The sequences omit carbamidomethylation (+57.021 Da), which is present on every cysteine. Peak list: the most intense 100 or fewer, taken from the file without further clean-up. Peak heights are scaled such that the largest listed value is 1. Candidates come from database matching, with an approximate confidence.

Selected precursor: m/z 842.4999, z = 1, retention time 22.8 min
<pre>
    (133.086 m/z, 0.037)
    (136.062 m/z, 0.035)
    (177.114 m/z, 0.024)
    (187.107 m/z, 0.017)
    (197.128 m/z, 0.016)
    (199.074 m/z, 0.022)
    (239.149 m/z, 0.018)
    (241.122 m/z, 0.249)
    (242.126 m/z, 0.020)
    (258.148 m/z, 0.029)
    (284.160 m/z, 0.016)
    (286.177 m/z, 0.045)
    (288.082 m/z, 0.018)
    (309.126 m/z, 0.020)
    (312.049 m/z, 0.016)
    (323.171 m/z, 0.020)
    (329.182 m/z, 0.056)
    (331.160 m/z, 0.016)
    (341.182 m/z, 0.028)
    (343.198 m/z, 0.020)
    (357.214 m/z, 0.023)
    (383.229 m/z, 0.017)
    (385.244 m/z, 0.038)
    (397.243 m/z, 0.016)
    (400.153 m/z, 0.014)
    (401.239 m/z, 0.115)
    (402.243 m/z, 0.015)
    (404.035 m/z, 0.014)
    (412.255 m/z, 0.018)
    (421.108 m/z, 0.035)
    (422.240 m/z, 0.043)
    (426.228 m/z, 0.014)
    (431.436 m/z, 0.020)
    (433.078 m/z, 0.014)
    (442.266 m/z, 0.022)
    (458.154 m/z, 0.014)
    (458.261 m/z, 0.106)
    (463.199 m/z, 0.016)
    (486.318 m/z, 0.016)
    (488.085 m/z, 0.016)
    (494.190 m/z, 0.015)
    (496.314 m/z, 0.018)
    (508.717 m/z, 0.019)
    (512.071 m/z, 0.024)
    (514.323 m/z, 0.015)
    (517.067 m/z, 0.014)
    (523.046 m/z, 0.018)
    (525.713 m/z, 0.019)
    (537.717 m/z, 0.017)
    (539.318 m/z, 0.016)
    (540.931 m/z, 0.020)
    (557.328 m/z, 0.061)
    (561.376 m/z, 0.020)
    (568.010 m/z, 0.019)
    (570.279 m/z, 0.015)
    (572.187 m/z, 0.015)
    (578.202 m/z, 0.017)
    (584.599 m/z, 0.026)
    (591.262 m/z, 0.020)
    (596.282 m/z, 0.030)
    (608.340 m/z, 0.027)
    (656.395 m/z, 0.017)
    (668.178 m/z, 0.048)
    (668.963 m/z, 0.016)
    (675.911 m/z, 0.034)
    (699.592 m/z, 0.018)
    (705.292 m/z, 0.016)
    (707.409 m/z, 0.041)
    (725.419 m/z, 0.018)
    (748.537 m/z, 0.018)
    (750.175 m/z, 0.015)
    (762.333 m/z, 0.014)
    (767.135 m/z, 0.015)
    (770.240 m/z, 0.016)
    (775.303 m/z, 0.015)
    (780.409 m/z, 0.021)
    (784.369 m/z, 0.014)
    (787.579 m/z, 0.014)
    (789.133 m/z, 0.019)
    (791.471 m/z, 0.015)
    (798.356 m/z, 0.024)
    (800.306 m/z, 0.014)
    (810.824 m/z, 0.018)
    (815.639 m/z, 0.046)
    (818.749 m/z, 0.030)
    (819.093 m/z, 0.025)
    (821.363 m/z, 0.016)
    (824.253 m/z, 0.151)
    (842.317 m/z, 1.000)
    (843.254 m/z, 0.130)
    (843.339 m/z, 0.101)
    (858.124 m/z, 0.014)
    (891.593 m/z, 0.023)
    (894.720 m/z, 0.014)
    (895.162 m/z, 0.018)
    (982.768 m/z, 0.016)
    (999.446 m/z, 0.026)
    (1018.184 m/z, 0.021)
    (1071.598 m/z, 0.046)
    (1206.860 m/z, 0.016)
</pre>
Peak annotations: b2 187.11, int. PSV 284.16, b3 286.18, int. VGPS 341.18, y4-H2O 383.23, b4 385.24, y4 401.24, y4 isotope 402.24, b5 442.27, y5 458.26, b6 539.32, y6 557.33, b7-H2O 608.34, y7 656.40, b8-H2O 707.41, b8 725.42
Plausible peptides:
- SVVVGPSVV | 99%
Modified residues: none; Molecular formula: C38H67N9O12; Error: +2.0 ppm; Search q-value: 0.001; Protein: Alpha-2-HS-glycoprotein (AHSG, P12763); Residues: 290-298

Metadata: Origin (species): Homo sapiens. The sample: strain: A375; material: melanoma cells; genotype: wild type; extract: MHC class I immunopeptides (mild acid elution); method: Orbitrap Astral, data dependent acquisition. The peptides under study were measured in the absence of a protease digestion step. Fragmented using HCD.